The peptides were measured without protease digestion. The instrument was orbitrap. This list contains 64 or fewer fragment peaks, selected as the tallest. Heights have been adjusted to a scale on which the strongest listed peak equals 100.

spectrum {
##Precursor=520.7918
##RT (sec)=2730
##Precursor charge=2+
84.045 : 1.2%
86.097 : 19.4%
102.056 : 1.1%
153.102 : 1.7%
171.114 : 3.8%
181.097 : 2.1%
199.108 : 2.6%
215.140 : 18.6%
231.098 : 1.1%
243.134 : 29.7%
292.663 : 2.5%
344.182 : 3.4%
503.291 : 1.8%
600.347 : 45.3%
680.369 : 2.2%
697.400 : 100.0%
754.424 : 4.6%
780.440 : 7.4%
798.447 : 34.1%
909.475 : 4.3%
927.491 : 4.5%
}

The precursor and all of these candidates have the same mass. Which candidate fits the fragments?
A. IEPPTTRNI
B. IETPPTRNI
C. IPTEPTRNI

Candidate B. Matches among the b and y ions: 5 for A, 8 for B and 4 for C.

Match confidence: 99%
Fragment assignments: {"imm. E-18": 84.045, "imm. L/I": 86.097, "imm. E": 102.056, "internal TP-28": 171.114, "internal TP-18": 181.097, "internal TP": 199.108, "a2": 215.140, "internal ET": 231.098, "b2": 243.134, "b3": 344.182, "y4": 503.291, "y5": 600.347, "y6-17": 680.369, "y6": 697.400, "y7-18": 780.440, "y7": 798.447, "b8": 909.475, "y8": 927.491}